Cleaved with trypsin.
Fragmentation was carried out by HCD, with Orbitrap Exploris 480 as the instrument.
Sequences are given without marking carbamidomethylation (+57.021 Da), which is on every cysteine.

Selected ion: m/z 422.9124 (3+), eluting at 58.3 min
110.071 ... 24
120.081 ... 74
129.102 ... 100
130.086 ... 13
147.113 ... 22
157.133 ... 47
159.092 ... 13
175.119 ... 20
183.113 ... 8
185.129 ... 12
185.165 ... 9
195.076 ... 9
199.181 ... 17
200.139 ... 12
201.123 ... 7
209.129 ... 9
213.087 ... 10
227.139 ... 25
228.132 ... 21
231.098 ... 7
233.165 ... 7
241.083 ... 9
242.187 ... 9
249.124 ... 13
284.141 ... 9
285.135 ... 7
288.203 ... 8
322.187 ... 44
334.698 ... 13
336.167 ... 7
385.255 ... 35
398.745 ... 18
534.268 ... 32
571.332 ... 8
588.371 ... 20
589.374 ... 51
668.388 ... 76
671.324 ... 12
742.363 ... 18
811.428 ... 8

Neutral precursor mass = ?
A neutral mass of 1265.715 Da follows from (m/z − 1.00728) × 3.

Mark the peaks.
y1: 175.119
y2: 288.203
y3: 385.255
y4: 571.332
y5: 668.388
y5(2+): 334.698
y6(2+): 398.745
b2-18: 241.083
a2: 231.098
W immonium: 159.092

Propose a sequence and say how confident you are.
EEVLKPWPLR, probability 99%